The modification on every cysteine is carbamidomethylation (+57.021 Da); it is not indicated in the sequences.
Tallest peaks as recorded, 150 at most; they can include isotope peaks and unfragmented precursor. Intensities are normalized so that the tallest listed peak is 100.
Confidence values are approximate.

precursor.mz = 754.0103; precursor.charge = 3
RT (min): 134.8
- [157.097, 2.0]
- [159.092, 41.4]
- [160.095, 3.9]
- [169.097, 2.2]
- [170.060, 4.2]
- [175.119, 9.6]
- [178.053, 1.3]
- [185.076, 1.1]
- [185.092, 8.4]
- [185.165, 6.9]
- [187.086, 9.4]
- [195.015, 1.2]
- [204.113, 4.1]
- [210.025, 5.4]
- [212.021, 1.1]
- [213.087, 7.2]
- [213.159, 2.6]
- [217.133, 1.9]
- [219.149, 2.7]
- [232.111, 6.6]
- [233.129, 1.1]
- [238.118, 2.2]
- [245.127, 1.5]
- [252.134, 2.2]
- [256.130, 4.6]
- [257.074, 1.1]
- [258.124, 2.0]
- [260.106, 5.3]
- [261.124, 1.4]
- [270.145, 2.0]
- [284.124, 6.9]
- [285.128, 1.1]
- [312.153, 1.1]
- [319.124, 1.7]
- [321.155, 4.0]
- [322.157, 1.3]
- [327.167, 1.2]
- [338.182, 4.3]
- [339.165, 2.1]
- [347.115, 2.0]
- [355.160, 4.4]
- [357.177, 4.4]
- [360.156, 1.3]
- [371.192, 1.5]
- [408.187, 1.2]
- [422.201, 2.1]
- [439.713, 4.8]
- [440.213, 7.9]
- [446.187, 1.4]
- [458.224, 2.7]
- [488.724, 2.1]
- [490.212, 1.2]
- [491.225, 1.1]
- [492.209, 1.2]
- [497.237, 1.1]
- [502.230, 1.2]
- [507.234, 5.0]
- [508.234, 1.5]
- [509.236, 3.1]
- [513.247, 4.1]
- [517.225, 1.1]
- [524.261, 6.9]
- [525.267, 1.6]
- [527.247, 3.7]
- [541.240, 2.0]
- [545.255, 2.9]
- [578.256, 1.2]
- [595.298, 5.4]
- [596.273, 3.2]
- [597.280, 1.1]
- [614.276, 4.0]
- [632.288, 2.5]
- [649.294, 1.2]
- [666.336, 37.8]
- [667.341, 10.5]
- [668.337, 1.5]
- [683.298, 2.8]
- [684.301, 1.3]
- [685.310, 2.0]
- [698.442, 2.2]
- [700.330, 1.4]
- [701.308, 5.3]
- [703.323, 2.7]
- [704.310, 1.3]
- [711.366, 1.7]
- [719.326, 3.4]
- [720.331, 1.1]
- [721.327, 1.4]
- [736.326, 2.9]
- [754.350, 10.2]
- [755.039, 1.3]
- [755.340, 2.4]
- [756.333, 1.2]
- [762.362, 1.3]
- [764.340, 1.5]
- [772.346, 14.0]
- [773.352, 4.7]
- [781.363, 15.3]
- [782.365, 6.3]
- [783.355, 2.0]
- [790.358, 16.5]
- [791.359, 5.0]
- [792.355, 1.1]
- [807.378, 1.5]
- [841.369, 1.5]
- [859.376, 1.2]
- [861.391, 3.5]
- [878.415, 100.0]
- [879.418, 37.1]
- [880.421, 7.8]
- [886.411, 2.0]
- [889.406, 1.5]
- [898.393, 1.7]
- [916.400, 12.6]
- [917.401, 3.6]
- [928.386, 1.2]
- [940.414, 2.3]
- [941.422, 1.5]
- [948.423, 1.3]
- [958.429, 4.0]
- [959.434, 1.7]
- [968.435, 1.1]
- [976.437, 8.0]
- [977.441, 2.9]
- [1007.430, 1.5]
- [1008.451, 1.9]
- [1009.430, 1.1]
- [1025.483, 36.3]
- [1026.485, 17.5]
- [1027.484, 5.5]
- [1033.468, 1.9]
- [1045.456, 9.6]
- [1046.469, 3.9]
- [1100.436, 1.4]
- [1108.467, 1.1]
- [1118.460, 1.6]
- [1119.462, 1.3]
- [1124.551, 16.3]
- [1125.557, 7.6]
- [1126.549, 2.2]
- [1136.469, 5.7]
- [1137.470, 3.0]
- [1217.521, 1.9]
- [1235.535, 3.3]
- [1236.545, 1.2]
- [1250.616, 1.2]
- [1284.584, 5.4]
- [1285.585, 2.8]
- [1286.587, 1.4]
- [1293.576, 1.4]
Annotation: y1 at 175.119 | y2 at 338.182 | y3 at 524.261 | y4 at 595.298 | y5 at 666.336 | y6 at 781.363 | y7 at 878.415 | y7++ at 439.713 | y8 at 1025.483 | y8++ at 513.247 | y9 at 1124.551 | y10 at 1284.584 | b2 at 185.092 | b3 at 256.130 | b4 at 357.177 | b5 at 458.224 | b6 at 545.255 | b7 at 632.288 | b8 at 719.326 | b9 at 790.358 | b10 at 976.437 | b11 at 1136.469 | b12 at 1235.535 | y2-NH3 at 321.155 | y3-NH3 at 507.234 | y6-NH3 at 764.340 | y7-NH3 at 861.391 | y8-NH3 at 1008.451 | b3-H2O at 238.118 | b4-H2O at 339.165 | b5-H2O at 440.213 | b6-H2O at 527.247 | b7-H2O at 614.276 | b8-H2O at 701.308 | b9-H2O at 772.346 | b10-H2O at 958.429 | b11-H2O at 1118.460 | b12-H2O at 1217.521 | a2 at 157.097 | a9 at 762.362 | a11 at 1108.467 | int(PA) at 169.097 | int(PD) at 213.087 | int(FP-CO) at 217.133 | int(CV-CO) at 232.111 | int(FP) at 245.127 | int(PAT-H2O) at 252.134 | int(AW) at 258.124 | int(CV) at 260.106 | int(PAT) at 270.145 | int(PDA) at 284.124 | int(WC-CO) at 319.124 | int(WC) at 347.115 | int(PDAA) at 355.160 | int(FPD) at 360.156 | int(PATT) at 371.192 | int(WCV) at 446.187 | int(AWCV) at 517.225 | int(PDAAW) at 541.240 | immonium W at 159.092 | immonium W isotope at 160.095 | int(PDA) isotope at 285.128 | y2-NH3 isotope at 322.157 | y3-NH3 isotope at 508.234 | y3 isotope at 525.267 | y5 isotope at 667.341 | b8 isotope at 720.331 | b9-H2O isotope at 773.352 | y6 isotope at 782.365 | b9 isotope at 791.359 | y7 isotope at 879.418 | y7 2nd isotope at 880.421 | b10-H2O isotope at 959.434 | b10 isotope at 977.441 | y8 isotope at 1026.485 | y8 2nd isotope at 1027.484 | b11-H2O isotope at 1119.462 | y9 isotope at 1125.557 | b11 isotope at 1137.470 | b12 isotope at 1236.545 | y10 isotope at 1285.585 | y10 2nd isotope at 1286.587
Rank 1: SPATTSSSAWCVFPDAAWYR (prob. 99%)
Monoisotopic mass: 2259.0055 Da; Precursor mass error: +1.6 ppm; Matched intensity: 78%; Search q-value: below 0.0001; Taxon: Leishmania tarentolae

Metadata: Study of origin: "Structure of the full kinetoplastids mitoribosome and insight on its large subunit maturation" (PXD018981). The study's record names Leishmania tarentolae and Trypanosoma cruzi cruzi. Digestion protease: trypsin. Setup: Q Exactive, HCD.